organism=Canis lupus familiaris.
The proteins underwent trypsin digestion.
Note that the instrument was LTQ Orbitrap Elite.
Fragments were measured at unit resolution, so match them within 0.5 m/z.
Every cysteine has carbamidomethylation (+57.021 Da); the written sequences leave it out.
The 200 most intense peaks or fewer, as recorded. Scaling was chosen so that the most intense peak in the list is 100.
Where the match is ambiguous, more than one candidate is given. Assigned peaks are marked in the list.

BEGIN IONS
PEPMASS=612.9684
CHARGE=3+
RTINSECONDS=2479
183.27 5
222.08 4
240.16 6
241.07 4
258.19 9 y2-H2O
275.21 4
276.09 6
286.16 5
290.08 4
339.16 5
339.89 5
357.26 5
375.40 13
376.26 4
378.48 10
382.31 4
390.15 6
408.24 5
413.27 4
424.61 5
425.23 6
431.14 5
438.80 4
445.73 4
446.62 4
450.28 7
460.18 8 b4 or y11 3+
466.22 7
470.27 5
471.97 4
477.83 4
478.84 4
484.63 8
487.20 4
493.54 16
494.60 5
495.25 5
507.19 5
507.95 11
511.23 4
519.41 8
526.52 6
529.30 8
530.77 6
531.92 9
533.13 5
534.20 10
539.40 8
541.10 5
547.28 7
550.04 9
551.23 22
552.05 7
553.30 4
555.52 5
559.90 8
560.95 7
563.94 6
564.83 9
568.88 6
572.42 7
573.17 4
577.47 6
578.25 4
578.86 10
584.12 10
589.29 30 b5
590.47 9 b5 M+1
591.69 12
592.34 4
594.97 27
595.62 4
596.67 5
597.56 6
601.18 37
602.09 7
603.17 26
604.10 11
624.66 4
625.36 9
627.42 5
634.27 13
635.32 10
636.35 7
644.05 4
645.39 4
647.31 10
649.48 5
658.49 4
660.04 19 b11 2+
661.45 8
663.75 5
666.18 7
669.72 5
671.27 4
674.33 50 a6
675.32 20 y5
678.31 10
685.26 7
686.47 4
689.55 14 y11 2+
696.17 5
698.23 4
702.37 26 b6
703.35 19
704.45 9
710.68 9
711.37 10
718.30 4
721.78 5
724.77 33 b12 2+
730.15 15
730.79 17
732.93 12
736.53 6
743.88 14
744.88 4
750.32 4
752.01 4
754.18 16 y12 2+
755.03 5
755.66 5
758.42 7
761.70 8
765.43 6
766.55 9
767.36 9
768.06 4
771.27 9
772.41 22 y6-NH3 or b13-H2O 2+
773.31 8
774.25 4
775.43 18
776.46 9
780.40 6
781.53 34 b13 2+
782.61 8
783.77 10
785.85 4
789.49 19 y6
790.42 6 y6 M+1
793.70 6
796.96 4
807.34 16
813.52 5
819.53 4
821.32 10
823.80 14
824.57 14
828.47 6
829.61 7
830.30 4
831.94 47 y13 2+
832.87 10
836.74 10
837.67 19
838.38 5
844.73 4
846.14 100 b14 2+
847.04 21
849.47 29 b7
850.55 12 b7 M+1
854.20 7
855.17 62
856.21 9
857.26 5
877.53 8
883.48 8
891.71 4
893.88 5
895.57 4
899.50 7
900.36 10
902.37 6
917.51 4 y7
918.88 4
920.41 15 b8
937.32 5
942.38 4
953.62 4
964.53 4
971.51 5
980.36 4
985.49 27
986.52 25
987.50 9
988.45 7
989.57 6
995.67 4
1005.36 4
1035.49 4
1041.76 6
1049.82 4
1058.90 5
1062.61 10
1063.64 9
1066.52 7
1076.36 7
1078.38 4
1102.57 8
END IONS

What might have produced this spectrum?
SSREEIFAQNRENEK
Conf.: confident